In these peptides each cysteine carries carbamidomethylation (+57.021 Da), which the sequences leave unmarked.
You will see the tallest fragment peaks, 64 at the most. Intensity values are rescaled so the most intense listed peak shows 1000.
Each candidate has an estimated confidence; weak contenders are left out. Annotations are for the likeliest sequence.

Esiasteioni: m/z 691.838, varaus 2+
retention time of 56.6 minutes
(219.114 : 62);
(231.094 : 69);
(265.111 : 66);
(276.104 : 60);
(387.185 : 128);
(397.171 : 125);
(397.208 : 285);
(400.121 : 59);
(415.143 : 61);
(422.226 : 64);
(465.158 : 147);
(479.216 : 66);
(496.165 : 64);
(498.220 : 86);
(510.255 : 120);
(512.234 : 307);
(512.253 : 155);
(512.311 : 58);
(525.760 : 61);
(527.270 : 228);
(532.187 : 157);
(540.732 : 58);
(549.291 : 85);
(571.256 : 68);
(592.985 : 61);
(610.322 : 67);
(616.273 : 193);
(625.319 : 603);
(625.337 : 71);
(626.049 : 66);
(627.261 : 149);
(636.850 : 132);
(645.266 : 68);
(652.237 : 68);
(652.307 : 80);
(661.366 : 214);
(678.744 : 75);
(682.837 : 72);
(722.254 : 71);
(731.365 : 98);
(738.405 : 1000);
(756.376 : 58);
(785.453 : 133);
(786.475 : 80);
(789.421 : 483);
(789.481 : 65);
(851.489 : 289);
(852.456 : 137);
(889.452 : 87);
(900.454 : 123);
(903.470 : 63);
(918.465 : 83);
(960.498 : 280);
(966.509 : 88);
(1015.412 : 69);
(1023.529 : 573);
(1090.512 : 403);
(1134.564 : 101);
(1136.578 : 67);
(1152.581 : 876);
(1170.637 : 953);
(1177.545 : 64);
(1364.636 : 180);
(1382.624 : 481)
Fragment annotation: 231.094 -> b(2), 397.208 -> y(3), 479.216 -> internal LDYS, 512.234 -> y(4), 532.187 -> b(5), 625.319 -> y(5), 627.261 -> b(6)-H2O, 645.266 -> b(6), 682.837 -> p-H2O 2+, 738.405 -> y(6), 851.489 -> y(7), 966.509 -> y(8), 1023.529 -> y(9), 1134.564 -> y(10)-H2O, 1152.581 -> y(10)
Candidate sequences:
#1 TEEGDILLDYSK, probability 0.99
Formula: C60H95N13O24
Monoisotopic mass: 1381.6613 Da
Intensity explained: 41%

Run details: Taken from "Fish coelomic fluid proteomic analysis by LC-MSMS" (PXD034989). Digestion protease: trypsin. Spectra were acquired on timsTOF Pro.